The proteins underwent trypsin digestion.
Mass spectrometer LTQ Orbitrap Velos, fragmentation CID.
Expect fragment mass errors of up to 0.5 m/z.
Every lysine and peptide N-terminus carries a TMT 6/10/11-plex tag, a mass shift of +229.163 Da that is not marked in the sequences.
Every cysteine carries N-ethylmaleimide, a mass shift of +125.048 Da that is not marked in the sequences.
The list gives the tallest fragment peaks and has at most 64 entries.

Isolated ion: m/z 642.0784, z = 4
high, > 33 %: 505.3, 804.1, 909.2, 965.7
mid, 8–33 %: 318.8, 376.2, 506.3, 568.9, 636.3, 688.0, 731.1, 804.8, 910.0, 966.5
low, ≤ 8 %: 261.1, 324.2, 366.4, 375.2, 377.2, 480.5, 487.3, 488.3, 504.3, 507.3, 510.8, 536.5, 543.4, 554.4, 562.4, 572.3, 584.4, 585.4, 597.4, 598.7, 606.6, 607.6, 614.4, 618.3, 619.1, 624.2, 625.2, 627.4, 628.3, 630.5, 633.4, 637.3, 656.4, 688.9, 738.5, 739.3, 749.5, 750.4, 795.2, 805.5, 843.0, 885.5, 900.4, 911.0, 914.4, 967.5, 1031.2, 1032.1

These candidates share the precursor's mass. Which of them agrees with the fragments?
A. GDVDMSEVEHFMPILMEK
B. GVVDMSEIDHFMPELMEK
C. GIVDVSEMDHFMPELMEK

A, that is, GDVDMSEVEHFMPILMEK.

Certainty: 99%
Fragment annotation: 318.8 (y3(2+)), 375.2 (y4(2+)), 376.2 (y1), 377.2 (y1 isotope), 480.5 (y6(2+)), 487.3 (y2-H2O), 488.3 (y2-H2O isotope), 505.3 (y2), 506.3 (y2 isotope), 618.3 (y3-H2O), 636.3 (y3), 637.3 (y3 isotope), 688.0 (y9(2+)), 738.5 (b11(2+)), 749.5 (y4), 750.4 (y4 isotope), 804.1 (b12(2+)), 909.2 (b14(2+)), 965.7 (b15(2+)), 1031.2 (b16(2+))